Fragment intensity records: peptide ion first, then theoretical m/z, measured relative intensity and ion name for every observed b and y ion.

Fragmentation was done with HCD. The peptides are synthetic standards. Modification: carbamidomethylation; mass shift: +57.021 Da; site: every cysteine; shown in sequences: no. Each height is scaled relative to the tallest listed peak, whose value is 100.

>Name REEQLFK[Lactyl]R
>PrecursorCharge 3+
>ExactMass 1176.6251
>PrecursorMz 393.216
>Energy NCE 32
#m/e,rel. int.,assignment
175.1190,37,y1
188.1212,1,y2 2+
208.1004,1,b3 2+
261.6554,9,y3 2+
272.1297,3,b4 2+
286.1510,17,b2
318.1974,3,y4 2+
328.6718,1,b5 2+
375.2350,48,y2
415.1936,29,b3
446.7480,1,y6 2+
502.2640,1,b7 2+
511.2693,1,y7 2+
522.3035,100,y3
543.2521,56,b4
635.3875,21,y4
656.3362,10,b5
763.4461,1,y5
803.4046,1,b6

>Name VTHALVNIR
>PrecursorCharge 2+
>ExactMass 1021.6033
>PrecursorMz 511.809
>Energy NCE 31
#m/e,rel. int.,assignment
175.1190,75,y1
201.1234,26,b2
288.2030,3,y2
338.1823,100,b3
368.2110,1,b7 2+
402.2459,8,y3
409.2194,5,b4
411.7509,19,y7 2+
462.2747,21,y8 2+
501.3144,2,y4
614.3984,4,y5
621.3719,2,b6
685.4355,5,y6
822.4944,20,y7
848.4988,1,b8
923.5421,6,y8

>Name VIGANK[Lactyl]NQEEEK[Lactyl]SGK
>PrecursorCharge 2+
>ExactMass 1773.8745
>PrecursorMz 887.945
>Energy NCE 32
#m/e,rel. int.,assignment
147.1128,15,y1
204.1343,66,y2
213.1598,43,b2
270.1812,93,b3
291.1663,100,y3
341.2183,14,b4
455.2613,9,b5
491.2824,70,y4
620.3250,32,y5
642.8069,7,b11 2+
655.3774,4,b6
660.8175,18,y10 2+
717.8390,17,y11 2+
749.3676,43,y6
753.3575,13,y12 2+
769.4203,2,b7
781.8683,3,y13 2+
814.8917,4,b14 2+
838.4103,48,y14 2+
878.4102,32,y7
1006.4688,19,y8
1026.5215,3,b9
1120.5117,100,y9
1320.6278,25,y10
1434.6707,45,y11
1505.7078,3,y12
1562.7292,29,y13
1571.7548,3,b13

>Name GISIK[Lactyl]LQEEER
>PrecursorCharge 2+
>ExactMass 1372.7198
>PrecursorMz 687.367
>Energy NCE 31
#m/e,rel. int.,assignment
171.1128,50,b2
175.1190,43,y1
258.1448,46,b3
304.1616,19,y2
371.2289,11,b4
402.1983,5,y6 2+
433.2041,13,y3
502.2564,24,y7 2+
558.7984,7,y8 2+
562.2467,28,y4
571.3450,3,b5
602.3144,3,y9 2+
658.8564,1,y10 2+
684.4291,1,b6
690.3053,64,y5
803.3893,100,y6
812.4876,1,b7
941.5302,1,b8
1003.5055,97,y7
1116.5895,23,y8
1203.6216,29,y9

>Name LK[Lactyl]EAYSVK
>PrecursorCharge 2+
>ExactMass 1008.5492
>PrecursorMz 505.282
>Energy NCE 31
#m/e,rel. int.,assignment
147.1128,36,y1
246.1812,8,y2
257.6472,1,b4 2+
284.1605,1,y5 2+
314.2074,34,b2
333.2133,16,y3
339.1789,1,b5 2+
432.2291,1,b7 2+
443.2500,11,b3
448.7398,26,y7 2+
496.2766,15,y4
514.2871,6,b4
567.3137,25,y5
677.3505,2,b5
696.3563,100,y6
764.3825,1,b6
896.4724,55,y7

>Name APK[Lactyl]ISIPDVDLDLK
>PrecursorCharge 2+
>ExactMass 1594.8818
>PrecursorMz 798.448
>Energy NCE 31
#m/e,rel. int.,assignment
147.1128,15,y1
169.0972,10,b2
260.1969,20,y2
369.2133,100,b3
375.2238,5,y3
482.2973,32,b4
488.3079,14,y4
569.3293,7,b5
603.3348,5,y5
682.4134,3,b6
702.4033,9,y6
762.9296,11,y13 2+
817.4302,5,y7
894.4931,2,b8
914.4829,68,y8
993.5615,1,b9
1027.5670,10,y9
1108.5885,1,b10
1114.5990,41,y10
1227.6831,21,y11
1336.6995,1,b12
1427.7992,4,y12

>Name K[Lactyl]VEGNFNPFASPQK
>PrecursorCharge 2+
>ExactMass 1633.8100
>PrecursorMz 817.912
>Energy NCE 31
#m/e,rel. int.,assignment
147.1128,59,y1
275.1714,2,y2
300.1918,71,b2
372.2242,51,y3
429.2344,100,b3
459.2562,24,y4
486.2558,14,b4
530.2933,17,y5
553.2693,3,b9 2+
575.2880,1,y10 2+
677.3617,5,y6
717.8542,6,y13 2+
774.4145,28,y7
861.4101,11,b7
888.4574,11,y8
958.4629,1,b8
1035.5258,19,y9
1149.5687,3,y10
1176.5684,1,b10
1206.5902,8,y11
1335.6328,10,y12
1434.7012,4,y13

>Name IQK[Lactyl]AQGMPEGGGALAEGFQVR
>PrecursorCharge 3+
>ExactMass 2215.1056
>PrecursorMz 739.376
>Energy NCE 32
#m/e,rel. int.,assignment
175.1190,100,y1
242.1499,37,b2
274.1874,3,y2
321.1845,15,b5 2+
349.6952,5,b6 2+
368.1928,19,y6 2+
402.2459,11,y3
442.2660,2,b3
460.2534,48,y8 2+
463.7419,10,b8 2+
495.7720,9,y9 2+
513.3031,4,b4
549.3143,20,y4
606.3358,75,y5
641.3617,28,b5
694.3519,65,y14 2+
698.3832,42,b6
735.3784,57,y6
759.8721,24,y15 2+
806.4155,96,y7
829.4236,45,b7
852.4121,1,y17 2+
919.4996,27,y8
926.4764,7,b8
990.5367,13,y9
1021.5042,5,b20 2+
1047.5582,9,y10
1104.5796,17,y11
1161.6011,45,y12
1226.5834,3,b12
1290.6437,24,y13
1297.6205,9,b13
1387.6964,3,y14
1575.7584,4,y16

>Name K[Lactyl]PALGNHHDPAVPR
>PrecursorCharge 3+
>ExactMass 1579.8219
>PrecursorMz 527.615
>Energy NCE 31
#m/e,rel. int.,assignment
175.1190,35,y1
186.1237,8,y3 2+
270.1630,19,b5 2+
298.1761,13,b2
327.6821,29,y6 2+
369.2133,40,b3
371.2401,7,y3
396.2116,15,y7 2+
442.2773,16,y4
464.2434,22,b8 2+
464.7410,2,y8 2+
482.2973,4,b4
521.7569,38,b9 2+
521.7625,38,y9 2+
539.3188,94,b5
539.3300,94,y5
550.2732,29,y10 2+
570.2833,6,b10 2+
605.8018,22,b11 2+
606.8152,7,y11 2+
642.3338,25,y12 2+
653.3617,2,b6
654.3569,83,y6
655.3360,100,b12 2+
690.8602,51,y13 2+
790.4206,22,b7
791.4158,2,y7
927.4796,8,b8
928.4748,9,y8

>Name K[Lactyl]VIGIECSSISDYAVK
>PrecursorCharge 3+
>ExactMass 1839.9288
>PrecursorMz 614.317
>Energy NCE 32
#m/e,rel. int.,assignment
147.1128,53,y1
159.1128,7,y3 2+
246.1812,26,y2
300.1918,43,b2
317.2183,23,y3
341.6740,2,y6 2+
356.7156,30,b6 2+
398.2160,11,y7 2+
413.2758,51,b3
470.2973,67,b4
480.2816,61,y4
583.3813,84,b5
595.3086,29,y5
623.8210,29,b11 2+
682.3406,100,y6
712.4240,42,b6
714.8374,5,y13 2+
795.4247,45,y7
847.9189,8,b15 2+
872.4546,1,b7
882.4567,71,y8
969.4888,54,y9
1046.5187,2,b9